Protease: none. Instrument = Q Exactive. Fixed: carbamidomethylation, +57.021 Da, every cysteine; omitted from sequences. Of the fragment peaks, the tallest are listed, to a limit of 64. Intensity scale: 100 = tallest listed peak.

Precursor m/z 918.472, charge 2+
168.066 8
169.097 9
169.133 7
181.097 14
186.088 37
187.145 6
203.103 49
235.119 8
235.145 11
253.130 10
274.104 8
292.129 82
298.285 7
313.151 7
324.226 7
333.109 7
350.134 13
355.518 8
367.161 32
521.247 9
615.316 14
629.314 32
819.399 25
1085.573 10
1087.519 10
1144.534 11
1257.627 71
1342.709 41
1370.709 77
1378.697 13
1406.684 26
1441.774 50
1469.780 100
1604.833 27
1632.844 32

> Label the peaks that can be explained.
186.088 [y2-H2O], 274.104 [b3], 292.129 [internal YQ], 350.134 [y3-NH3], 367.161 [y3], 629.314 [b12 2+], 819.399 [b7], 1087.519 [b10], 1144.534 [b11], 1257.627 [b12], 1342.709 [a13], 1370.709 [b13], 1441.774 [a14], 1469.780 [b14], 1632.844 [b15]

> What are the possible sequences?
GDTIEFRGPNGLLVYQG
Posterior probability: 99%

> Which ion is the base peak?
The peak at m/z 1469.780 belongs to b14, i.e. the first 14 residues (GDTIEFRGPNGLLV), charge 1+.